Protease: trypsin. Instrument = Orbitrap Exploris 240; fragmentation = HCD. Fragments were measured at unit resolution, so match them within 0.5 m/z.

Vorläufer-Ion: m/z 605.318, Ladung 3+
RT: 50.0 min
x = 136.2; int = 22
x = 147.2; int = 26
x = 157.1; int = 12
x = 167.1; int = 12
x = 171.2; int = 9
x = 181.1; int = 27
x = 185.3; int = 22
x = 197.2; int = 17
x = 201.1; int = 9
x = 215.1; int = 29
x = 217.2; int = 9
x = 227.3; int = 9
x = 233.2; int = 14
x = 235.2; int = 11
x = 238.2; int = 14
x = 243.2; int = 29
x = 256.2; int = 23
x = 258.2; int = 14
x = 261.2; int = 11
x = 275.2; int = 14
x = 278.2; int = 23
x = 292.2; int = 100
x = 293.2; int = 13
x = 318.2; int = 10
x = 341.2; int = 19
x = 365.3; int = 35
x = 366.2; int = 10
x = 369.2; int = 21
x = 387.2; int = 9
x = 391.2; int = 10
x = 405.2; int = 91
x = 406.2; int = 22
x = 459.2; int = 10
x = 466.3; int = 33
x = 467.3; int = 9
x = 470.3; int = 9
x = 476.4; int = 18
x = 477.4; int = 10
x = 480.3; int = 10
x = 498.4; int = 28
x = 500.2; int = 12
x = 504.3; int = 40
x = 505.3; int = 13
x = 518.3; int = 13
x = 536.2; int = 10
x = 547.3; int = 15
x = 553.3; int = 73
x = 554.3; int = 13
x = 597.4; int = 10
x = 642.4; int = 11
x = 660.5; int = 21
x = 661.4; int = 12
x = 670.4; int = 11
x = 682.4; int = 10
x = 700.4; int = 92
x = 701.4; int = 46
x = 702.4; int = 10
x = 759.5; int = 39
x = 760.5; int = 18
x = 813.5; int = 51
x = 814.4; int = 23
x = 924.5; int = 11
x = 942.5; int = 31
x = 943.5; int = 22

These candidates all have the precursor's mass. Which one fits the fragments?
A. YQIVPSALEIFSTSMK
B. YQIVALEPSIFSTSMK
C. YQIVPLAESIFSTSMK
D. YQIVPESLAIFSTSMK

Answer: A

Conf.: firm, 99%
Fragment assignments:
y1 147.2
y2-NH3 261.2
b2-NH3 275.2
y2 278.2
b2 292.2
y3 365.3
y3 13C 366.2
b3 405.2
b3 13C 406.2
y4 466.3
y4 13C 467.3
a4 476.4
b4 504.3
b4 13C 505.3
y5-NH3 536.2
y5 553.3
y5 13C 554.3
b6-H2O 670.4
y6-H2O 682.4
y6 700.4
y6 13C 701.4
b7 759.5
b7 13C 760.5
y7 813.5
y7 13C 814.4
y8 942.5
y8 13C 943.5